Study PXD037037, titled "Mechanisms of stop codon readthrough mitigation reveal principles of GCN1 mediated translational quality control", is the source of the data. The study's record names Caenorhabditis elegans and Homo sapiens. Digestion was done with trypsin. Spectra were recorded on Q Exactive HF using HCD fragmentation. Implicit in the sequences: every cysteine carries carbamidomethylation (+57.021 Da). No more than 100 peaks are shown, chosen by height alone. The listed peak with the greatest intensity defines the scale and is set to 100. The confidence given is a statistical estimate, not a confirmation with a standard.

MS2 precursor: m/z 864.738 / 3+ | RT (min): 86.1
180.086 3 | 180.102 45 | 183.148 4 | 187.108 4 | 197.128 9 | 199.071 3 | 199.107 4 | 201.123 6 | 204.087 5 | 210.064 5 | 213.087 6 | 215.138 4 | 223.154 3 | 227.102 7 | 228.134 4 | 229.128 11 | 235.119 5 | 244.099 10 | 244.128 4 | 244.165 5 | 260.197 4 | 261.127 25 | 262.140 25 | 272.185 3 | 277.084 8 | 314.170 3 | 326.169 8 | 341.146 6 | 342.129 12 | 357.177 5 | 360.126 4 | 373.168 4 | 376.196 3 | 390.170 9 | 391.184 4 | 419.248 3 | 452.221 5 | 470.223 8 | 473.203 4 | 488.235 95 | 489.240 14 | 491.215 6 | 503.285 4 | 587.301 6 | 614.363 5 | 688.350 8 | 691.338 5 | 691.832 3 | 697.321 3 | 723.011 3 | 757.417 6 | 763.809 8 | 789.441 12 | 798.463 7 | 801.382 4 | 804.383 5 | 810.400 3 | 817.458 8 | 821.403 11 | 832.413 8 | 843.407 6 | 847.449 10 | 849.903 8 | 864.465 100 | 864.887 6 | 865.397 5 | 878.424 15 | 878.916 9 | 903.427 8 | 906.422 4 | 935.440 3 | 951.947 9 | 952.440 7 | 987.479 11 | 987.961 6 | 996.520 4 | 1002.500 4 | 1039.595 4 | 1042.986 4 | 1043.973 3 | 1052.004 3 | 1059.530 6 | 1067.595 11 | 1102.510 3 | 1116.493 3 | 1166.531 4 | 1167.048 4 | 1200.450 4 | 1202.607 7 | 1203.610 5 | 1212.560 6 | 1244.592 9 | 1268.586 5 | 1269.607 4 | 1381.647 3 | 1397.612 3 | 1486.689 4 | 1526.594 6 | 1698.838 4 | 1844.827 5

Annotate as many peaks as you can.
y2 at 262.140, y3 at 391.184, y4 at 488.235, y5 at 587.301, y6 at 688.350, y10 at 1002.500, y11 at 1059.530, y13 at 1244.592, y14 at 1381.647, y14 2+ at 691.338, y16 2+ at 801.382, y17 at 1698.838, y17 2+ at 849.903, y18 2+ at 878.424, y19 2+ at 951.947, y20 2+ at 987.479, y23 2+ at 1166.531, b2 at 261.127, b3 at 390.170, b4 at 491.215, y2-H2O at 244.128, y3-H2O at 373.168, y4-H2O at 470.223, y21-NH3 2+ at 1042.986, b2-CH4SO at 197.128, b3-CH4SO at 326.169, b4-H2O at 473.203, b21-H2O 2+ at 1043.973, p-CH4SO 3+ at 843.407, internal PE-CO at 199.107, internal VT at 201.123, internal PE at 227.102, internal M[Oxidation]E at 277.084, internal PED at 342.129, y4 isotope at 489.240

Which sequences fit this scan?
LM[Oxidation]ETQAFGPGYHGQGGTGVTVPEDK
Confidence: very high, 99%
Alternative assignments: n/a

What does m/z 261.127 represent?
The signal at m/z 261.127 corresponds to b2, namely the first 2 residues (LM), charge 1+.

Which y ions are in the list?
y2, y3, y4, y5, y6, y10, y11, y13, y14, y16, y17, y18, y19, y20 and y23.

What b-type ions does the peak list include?
b2, b3 and b4.